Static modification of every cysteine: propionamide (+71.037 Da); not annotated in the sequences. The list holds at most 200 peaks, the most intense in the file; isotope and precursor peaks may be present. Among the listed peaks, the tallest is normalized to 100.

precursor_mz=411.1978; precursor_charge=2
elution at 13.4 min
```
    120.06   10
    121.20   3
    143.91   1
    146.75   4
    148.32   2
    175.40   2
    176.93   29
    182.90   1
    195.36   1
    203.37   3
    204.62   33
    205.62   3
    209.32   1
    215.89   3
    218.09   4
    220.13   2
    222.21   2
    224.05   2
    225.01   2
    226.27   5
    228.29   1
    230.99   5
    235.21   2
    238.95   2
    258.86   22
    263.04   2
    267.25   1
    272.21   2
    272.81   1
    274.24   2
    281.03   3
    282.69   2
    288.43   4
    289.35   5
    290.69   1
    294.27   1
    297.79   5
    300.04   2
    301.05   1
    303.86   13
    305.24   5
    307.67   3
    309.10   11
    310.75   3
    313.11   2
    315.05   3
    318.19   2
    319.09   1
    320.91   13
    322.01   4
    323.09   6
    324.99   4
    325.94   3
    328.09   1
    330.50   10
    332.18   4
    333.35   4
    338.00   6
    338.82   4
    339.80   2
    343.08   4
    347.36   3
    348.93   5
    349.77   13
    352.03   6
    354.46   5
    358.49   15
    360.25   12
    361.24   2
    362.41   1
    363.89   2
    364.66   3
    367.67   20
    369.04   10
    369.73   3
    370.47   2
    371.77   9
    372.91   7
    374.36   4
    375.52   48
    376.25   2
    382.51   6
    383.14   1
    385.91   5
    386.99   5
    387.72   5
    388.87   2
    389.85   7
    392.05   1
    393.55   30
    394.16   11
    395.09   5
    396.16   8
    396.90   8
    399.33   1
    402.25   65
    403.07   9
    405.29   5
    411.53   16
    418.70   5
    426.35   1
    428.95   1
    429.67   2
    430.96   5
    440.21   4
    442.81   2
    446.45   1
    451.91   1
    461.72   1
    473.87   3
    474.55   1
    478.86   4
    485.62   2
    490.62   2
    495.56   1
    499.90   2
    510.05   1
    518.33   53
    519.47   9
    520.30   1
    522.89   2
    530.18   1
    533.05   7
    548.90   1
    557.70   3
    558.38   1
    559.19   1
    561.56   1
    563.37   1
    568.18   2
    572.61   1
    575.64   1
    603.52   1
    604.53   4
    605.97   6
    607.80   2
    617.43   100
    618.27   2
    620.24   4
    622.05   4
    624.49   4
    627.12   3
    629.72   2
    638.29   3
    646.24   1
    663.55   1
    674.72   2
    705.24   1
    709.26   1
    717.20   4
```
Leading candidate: GFVDNNR (confidence 85%)
Calculated mass: 820.3828 Da
Intensity explained: 33%
Backbone bonds with an ion: 3 of 6
Protein: Branched-chain amino acid ABC transporter substrate-binding protein (Defa_08580, A0ABQ0E7C3)
Location: 178-184
Taxon: Desulfovibrio falkowii
Precursor neutral mass: 820.381 Da
Fragment matches: 120.06 imm. F | 176.93 a2 | 303.86 b3 | 309.10 y5²⁺ | 402.25 p-H2O²⁺ | 518.33 y4 | 519.47 y4+i | 533.05 b5 | 617.43 y5 | 618.27 y5+i

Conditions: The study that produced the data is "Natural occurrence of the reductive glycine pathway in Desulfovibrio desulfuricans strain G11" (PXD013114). Sample organism: Desulfovibrio falkowii. Sample conditions: strain: G11 (DSM 7057); material: cells; medium: heterotrophic (acetate/H2/CO2/sulphate); time: late exponential phase. Digestion protease: trypsin. Setup: LTQ Orbitrap, CID. Fragments were measured at unit resolution, so match them within 0.5 m/z.